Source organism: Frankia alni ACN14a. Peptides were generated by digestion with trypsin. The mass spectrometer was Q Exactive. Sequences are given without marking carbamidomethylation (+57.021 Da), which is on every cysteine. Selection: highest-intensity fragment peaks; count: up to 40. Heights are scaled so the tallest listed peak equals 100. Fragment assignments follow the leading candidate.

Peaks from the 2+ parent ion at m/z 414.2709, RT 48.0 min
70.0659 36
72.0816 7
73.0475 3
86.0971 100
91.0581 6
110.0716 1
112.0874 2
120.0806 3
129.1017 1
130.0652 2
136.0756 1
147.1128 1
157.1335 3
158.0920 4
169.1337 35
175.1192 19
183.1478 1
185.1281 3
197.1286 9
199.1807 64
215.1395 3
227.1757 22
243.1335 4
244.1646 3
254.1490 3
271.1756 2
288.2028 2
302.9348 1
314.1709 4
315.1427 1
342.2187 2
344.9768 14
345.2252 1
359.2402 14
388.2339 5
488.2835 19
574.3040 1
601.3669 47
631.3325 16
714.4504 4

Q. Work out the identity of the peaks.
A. 86.0971 imm(L/I) | 112.0874 imm(R-NH3) | 157.1335 internal-AL-CO | 158.0920 y1-NH3 | 175.1192 y1 | 185.1281 internal-AL | 199.1807 a2 | 215.1395 internal-LE-CO | 227.1757 b2 | 243.1335 internal-LE | 271.1756 y2-NH3 | 288.2028 y2 | 314.1709 internal-LEA | 359.2402 y3 | 488.2835 y4 | 601.3669 y5 | 714.4504 y6

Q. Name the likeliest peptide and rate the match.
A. LLLEALR
Confidence in the match: 99%

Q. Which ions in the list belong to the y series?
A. y1, y2, y3, y4, y5 and y6.

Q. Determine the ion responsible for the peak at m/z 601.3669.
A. The ion y5 accounts for m/z 601.3669: the last 5 residues (LEALR), charge 1+.